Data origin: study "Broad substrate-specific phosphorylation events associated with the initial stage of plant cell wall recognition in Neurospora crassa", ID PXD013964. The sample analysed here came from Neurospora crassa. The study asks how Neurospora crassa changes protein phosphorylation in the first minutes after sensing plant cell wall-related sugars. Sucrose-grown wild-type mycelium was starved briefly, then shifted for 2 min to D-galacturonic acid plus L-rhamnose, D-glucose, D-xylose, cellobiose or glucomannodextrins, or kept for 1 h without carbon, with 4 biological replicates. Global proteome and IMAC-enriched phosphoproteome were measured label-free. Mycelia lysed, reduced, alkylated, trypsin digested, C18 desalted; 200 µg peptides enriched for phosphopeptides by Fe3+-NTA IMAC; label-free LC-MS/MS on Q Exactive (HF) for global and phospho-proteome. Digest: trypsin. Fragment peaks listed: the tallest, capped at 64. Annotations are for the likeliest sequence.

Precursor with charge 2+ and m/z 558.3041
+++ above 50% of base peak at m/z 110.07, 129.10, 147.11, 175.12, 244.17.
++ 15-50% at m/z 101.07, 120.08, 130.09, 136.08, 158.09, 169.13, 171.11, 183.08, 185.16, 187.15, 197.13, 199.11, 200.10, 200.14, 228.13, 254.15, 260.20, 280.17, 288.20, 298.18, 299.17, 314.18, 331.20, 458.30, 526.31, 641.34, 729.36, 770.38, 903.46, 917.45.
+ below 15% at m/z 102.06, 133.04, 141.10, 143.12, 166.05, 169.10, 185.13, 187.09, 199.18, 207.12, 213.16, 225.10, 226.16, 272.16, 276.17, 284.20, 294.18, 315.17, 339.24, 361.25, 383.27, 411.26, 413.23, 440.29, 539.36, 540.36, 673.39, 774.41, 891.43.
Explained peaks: 175.12 is y1, 288.20 is y2, 774.41 is y7, 903.46 is y8, 213.16 is b2, 158.09 is y1-NH3, 185.16 is a2, 101.07 is imm. Q, 102.06 is imm. E
ID: VIETQAEGIR, probability 0.65
Neutral mass: 1114.594 Da